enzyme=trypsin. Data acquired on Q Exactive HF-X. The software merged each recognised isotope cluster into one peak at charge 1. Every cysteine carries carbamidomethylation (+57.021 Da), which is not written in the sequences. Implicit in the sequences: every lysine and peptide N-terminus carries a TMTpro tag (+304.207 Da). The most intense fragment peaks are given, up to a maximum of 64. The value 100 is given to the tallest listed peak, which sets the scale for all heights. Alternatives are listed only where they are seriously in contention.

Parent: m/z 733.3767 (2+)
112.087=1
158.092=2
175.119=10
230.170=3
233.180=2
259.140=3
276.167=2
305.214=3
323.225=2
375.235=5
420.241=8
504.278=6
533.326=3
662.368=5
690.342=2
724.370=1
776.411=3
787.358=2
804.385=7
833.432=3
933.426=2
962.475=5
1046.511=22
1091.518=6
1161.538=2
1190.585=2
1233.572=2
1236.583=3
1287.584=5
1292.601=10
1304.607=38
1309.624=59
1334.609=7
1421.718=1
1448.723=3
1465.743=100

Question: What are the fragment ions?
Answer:
precursor 1465.743
y9 1046.511
y1 175.119
b1 420.241
y7 804.385
b7 1091.518
y4 504.278
b3 662.368
y3 375.235
b6 962.475
y2-NH3 259.140
b5 833.432
b4 776.411
tag ion 305.214
b2 533.326
y6 690.342
y7-NH3 787.358
b8 1190.585
y2 276.167
y8 933.426
y1-NH3 158.092
precursor-H2O 2+ 724.370
imm(R-NH3) 112.087

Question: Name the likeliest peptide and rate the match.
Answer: DLENGQ(deam)EVTR
Estimated probability: 0.99

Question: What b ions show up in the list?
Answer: b1, b2, b3, b4, b5, b6, b7 and b8.

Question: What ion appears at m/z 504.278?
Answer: m/z 504.278 is y4: the last 4 residues (EVTR), charge 1+.

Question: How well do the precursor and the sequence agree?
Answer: The m/z calculates to 733.3763, so the error is +0.5 ppm.